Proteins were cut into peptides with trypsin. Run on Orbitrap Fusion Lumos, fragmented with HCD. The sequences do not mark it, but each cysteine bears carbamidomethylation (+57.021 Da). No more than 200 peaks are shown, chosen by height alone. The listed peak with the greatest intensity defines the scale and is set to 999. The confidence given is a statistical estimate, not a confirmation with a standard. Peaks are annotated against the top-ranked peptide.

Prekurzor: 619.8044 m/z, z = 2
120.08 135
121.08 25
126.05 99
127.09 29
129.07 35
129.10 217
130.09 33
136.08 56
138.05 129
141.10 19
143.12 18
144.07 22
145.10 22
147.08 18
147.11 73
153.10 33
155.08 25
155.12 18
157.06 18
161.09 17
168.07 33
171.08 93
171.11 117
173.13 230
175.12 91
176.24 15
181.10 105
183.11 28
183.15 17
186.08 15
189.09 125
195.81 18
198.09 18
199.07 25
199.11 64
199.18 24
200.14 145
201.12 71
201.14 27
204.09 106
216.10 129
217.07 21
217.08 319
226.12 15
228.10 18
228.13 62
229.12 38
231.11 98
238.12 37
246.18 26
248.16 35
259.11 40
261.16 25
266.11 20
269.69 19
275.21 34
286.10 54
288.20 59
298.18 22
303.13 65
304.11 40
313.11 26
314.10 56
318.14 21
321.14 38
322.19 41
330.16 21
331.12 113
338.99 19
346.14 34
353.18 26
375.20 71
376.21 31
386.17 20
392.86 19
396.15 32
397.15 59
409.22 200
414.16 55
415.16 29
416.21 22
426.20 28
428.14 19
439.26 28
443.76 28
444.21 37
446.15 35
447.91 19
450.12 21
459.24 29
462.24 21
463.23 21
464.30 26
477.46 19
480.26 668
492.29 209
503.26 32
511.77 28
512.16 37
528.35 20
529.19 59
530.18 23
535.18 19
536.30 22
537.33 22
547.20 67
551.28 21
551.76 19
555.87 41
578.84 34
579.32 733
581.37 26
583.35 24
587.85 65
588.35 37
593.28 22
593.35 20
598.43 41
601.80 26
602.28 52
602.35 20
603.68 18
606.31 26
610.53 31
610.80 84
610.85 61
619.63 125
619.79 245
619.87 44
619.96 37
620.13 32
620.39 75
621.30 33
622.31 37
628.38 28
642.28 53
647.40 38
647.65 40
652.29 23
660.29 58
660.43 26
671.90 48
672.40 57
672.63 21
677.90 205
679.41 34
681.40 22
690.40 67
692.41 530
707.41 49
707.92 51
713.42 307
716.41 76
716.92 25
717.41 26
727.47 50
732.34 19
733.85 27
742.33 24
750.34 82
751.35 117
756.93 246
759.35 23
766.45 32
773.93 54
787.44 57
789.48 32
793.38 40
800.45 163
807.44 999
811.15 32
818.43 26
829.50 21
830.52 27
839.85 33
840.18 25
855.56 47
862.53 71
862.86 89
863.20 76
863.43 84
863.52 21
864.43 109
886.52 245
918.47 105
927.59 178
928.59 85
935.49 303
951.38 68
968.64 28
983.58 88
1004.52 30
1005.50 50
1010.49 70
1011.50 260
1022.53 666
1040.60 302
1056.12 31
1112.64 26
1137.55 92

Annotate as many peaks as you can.
175.12: y1 +R, 322.19: y2 +F, 409.22: y3 +S, 480.26: y4 +A, 579.32: y5 +V, 692.41: y6 +L, 807.44: y7 +D, 935.49: y8 +Q, 1022.53: y9 +S, 511.77: y9^2+, 1137.55: y10 +D, 217.08: b2 +TD, 304.11: b3 +S, 547.20: b5 +QD, 660.29: b6 +L, 759.35: b7 +V, 462.24: y4-18, 463.23: y4-17, 918.47: y8-17, 459.24: y8-18^2+, 1004.52: y9-18, 1005.50: y9-17, 503.26: y9-17^2+, 199.07: b2-18, 286.10: b3-18, 414.16: b4-18, 529.19: b5-18, 530.18: b5-17, 642.28: b6-18, 742.33: b7-17, 189.09: a2, 610.80: precursor-18^2+, 143.12: internal VA-28, 171.11: internal VA, 198.09: internal SQ-18, 201.12: internal DL-28, 216.10: internal SQ, 229.12: internal DL, 313.11: internal DSQ-18, 331.12: internal DSQ, 444.21: internal SQDL, 446.15: internal DSQD, 120.08: imm(F), 121.08: imm(F) M+1, 415.16: b4-18 M+1

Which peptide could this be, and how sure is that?
1. TDSQDLVASFR | secure, 99%